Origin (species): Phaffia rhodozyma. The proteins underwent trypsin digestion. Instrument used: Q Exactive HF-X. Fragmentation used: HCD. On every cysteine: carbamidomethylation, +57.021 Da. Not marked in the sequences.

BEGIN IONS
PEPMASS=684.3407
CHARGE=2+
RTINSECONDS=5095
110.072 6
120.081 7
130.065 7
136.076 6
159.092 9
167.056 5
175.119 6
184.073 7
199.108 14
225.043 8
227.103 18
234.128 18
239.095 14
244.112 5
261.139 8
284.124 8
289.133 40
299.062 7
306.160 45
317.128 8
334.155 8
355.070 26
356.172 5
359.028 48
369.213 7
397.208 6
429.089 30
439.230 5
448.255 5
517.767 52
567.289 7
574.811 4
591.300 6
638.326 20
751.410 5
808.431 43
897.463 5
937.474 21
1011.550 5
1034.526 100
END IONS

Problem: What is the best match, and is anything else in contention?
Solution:
- WFPEGLAQYTR [0.99]

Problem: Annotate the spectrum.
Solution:
| m/z | ion |
|---|---|
| 1034.526 | y9 |
| 517.767 | y9++ |
| 306.160 | a2 |
| 808.431 | y7 |
| 937.474 | y8 |
| 638.326 | y5 |
| 227.103 | int PE |
| 199.108 | int PE-CO |
| 159.092 | immonium W |
| 284.124 | int PEG |
| 334.155 | b2 |
| 120.081 | immonium F |
| 567.289 | y4 |
| 175.119 | y1 |
| 136.076 | immonium Y |
| 591.300 | y10++ |
| 397.208 | int PEGL |
| 439.230 | y3 |
| 751.410 | y6 |